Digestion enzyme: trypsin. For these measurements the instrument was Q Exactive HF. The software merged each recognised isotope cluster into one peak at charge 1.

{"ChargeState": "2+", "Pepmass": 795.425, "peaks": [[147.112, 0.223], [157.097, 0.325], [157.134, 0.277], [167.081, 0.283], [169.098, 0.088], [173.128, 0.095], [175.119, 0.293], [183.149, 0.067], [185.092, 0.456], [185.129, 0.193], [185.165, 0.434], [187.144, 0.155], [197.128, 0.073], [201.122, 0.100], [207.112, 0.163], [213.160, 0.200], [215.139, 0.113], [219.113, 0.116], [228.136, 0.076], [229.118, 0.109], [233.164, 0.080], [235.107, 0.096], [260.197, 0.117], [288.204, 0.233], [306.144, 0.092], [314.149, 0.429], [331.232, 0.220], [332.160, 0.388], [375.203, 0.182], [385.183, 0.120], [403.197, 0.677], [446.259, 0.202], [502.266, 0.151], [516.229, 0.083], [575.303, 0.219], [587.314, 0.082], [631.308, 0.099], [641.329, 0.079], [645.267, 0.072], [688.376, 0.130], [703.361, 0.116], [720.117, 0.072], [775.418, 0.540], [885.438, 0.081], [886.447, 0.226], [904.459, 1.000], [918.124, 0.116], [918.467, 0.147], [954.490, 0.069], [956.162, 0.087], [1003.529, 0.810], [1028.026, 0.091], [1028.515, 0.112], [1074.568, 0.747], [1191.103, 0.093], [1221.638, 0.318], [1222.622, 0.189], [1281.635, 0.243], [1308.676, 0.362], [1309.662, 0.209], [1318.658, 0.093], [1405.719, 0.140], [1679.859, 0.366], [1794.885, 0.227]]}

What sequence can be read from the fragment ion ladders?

The precursor is at m/z 795.425, its charge is 2+, and its neutral mass is 1588.835 Da.

Stepping through the y ions from the C-terminus, beginning from water plus a proton (19.018):
y1 147.112: +128.094 = K
y2 260.197: +113.085 = L/I
y3 331.232: +71.035 = A
y4 446.259: +115.027 = D
y5 575.303: +129.044 = E
y6 688.376: +113.073 = L/I
y7 775.418: +87.042 = S
y8 904.459: +129.041 = E
y9 1003.529: +99.070 = V
y10 1074.568: +71.039 = A
y11 1221.638: +147.070 = F
y12 1308.676: +87.038 = S
y13 1405.719: +97.043 = P
What is left from the last y ion to MH+: 184.12 = a gap (could be A + L/I, in either order)

b ladder, read from the N-terminal end, beginning with a proton (1.007):
b2 185.129: +184.122 = a gap (could be A + L/I, in either order)
b 587.314: +402.185 = unidentified residues

The steps fix <gap 184.122>PSFAVESLEDALK, where a mass stands for residues that they leave open. Read L as L or I.

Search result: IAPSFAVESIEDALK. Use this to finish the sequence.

184.122 Da is IA, whose residues add up to 184.121.
Its calculated mass is 1588.835 Da, and the precursor gives 1588.835.

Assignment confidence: 0.99
Ion assignments:
147.112 y1
157.097 int PS-CO
157.134 a2
167.081 int PS-H2O
169.098 int AP
173.128 int SI-CO
185.092 int PS
185.129 b2
201.122 int SI
207.112 int SF-CO
219.113 int FA
229.118 int VE
235.107 int SF
260.197 y2
306.144 int SFA
314.149 int PSF-H2O
331.232 y3
332.160 int PSF
403.197 int APSF
446.259 y4
502.266 y9 2+
575.303 y5
587.314 b6
631.308 int PSFAVE
688.376 y6
703.361 y13 2+
775.418 y7
886.447 y8-H2O
904.459 y8
1003.529 y9
1074.568 y10
1221.638 y11
1308.676 y12
1405.719 y13